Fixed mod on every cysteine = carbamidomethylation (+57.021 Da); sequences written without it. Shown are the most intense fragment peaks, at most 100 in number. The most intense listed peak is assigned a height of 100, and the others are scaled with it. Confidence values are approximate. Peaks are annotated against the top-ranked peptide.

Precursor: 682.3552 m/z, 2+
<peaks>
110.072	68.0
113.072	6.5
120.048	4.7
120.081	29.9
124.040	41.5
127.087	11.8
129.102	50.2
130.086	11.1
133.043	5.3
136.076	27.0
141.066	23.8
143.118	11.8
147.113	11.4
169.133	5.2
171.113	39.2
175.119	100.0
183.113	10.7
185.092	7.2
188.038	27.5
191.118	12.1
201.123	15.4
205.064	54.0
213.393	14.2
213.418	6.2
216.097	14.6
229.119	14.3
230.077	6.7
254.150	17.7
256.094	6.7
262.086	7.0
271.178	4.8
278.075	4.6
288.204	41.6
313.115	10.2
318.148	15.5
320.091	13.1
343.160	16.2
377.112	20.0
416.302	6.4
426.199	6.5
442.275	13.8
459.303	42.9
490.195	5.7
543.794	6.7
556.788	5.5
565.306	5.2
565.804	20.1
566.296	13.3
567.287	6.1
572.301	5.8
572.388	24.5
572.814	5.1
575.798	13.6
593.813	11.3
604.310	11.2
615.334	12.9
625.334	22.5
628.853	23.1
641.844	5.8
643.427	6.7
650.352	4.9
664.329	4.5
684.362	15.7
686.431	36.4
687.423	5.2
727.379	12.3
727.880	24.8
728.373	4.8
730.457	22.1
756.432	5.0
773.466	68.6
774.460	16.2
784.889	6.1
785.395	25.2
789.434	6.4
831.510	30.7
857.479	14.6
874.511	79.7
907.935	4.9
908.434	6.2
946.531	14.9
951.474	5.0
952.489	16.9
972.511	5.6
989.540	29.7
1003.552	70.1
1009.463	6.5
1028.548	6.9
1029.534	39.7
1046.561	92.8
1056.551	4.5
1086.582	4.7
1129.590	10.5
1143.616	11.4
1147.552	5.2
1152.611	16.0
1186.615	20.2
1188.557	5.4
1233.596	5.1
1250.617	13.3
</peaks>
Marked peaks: 143.118: a2 | 171.113: b2 | 175.119: y1 | 254.150: b3-CH4SO | 262.086: int GM[+15.9949]G | 271.178: y2-NH3 | 288.204: y2 | 318.148: b3 | 320.091: int M[+15.9949]GD | 377.112: int GM[+15.9949]GD | 426.199: b5-CH4SO | 442.275: y3-NH3 | 459.303: y3 | 490.195: b5 | 572.388: y4 | 650.352: precursor-CH4SO 2+ | 686.431: y5 | 756.432: y6-NH3 | 773.466: y6 | 857.479: y7-NH3 | 874.511: y7 | 972.511: y8-NH3 | 989.540: y8 | 1028.548: y9-H2O | 1029.534: y9-NH3 | 1046.561: y9 | 1129.590: y10-CH4SO | 1186.615: y11-CH4SO | 1233.596: y11-NH3 | 1250.617: y11
Likeliest peptide: IGM[+15.9949]GDTSNLK[+43.0058]IR (0.90)
Mods: oxidation on M3 and carbamylation on K10
Calculated monoisotopic mass: 1362.6925 Da
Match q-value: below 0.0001
Protein match: Uncharacterized protein (DPMN_108715, A0A9D4K9F4)
Residues: 514-525
Organism: Dreissena polymorpha

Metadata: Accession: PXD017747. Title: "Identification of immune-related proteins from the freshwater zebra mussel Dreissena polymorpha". The analysed material came from Dreissena polymorpha. For digestion, trypsin was used. The mass spectrometer was Q Exactive HF.